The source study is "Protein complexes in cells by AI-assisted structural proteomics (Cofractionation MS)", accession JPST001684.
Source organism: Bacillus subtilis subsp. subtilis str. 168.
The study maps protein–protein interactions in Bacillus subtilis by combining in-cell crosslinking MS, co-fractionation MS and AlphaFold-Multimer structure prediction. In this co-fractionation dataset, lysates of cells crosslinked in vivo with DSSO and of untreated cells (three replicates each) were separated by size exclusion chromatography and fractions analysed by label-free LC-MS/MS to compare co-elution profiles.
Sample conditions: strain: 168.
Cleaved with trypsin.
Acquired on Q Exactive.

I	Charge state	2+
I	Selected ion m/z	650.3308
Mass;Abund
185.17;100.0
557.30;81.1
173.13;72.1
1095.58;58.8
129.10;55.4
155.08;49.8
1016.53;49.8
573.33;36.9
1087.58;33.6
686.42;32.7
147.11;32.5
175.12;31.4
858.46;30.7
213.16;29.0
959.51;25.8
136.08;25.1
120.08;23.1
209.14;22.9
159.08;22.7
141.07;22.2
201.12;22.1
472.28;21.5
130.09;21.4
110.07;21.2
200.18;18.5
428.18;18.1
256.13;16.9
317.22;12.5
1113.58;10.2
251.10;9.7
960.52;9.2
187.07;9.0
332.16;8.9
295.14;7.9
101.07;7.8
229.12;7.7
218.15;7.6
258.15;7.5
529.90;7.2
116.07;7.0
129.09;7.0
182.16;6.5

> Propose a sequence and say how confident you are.
GEPGTGN[+0.9840]IVEAVR
Confidence: 95%

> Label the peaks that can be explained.
159.08  a2
175.12  y1
187.07  b2
256.13  a3
428.18  internal PGTGN[+0.9840]
557.30  y11(2+)
573.33  y5
686.42  y6
858.46  y8
959.51  y9
1016.53  y10
1095.58  y11-H2O
1113.58  y11